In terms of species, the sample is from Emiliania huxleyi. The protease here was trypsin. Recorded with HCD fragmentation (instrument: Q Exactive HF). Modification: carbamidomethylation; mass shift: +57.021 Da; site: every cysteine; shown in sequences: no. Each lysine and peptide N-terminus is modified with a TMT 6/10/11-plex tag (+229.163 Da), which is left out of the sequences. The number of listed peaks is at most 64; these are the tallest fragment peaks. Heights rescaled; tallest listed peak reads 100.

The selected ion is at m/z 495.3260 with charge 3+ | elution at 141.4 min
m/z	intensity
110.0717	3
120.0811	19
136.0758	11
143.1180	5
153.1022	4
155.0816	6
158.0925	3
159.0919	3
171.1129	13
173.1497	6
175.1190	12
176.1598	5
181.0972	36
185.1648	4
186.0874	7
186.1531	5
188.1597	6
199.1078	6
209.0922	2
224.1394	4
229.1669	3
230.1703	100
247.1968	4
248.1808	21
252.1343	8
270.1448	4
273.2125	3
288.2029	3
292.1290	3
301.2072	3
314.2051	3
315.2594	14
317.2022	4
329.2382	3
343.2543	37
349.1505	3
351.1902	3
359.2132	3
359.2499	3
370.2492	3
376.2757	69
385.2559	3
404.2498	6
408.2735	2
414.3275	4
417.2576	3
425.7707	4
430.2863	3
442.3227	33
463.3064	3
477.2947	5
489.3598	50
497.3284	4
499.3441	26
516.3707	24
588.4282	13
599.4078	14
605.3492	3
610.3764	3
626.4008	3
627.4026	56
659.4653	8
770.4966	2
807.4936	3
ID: LVGQPTAVLK
Assignment confidence: firm, 99%
Lower-ranked matches: none found
Matched intensity: 71%
Cleavages seen: 8 of 9
Precursor neutral mass: 1482.956 Da
Peak assignments:
143.1180 → int AV-CO
158.0925 → int GQ-CO
171.1129 → int AV
181.0972 → int PT-H2O
186.0874 → int GQ
199.1078 → int PT
230.1703 → intact tag
252.1343 → int PTA-H2O
270.1448 → int PTA
315.2594 → a1
343.2543 → b1
359.2499 → y1-NH3
376.2757 → y1
414.3275 → a2
442.3227 → b2
489.3598 → y2
499.3441 → b3
588.4282 → y3
599.4078 → a4
610.3764 → b4-NH3
627.4026 → b4
659.4653 → y4
807.4936 → b6-H2O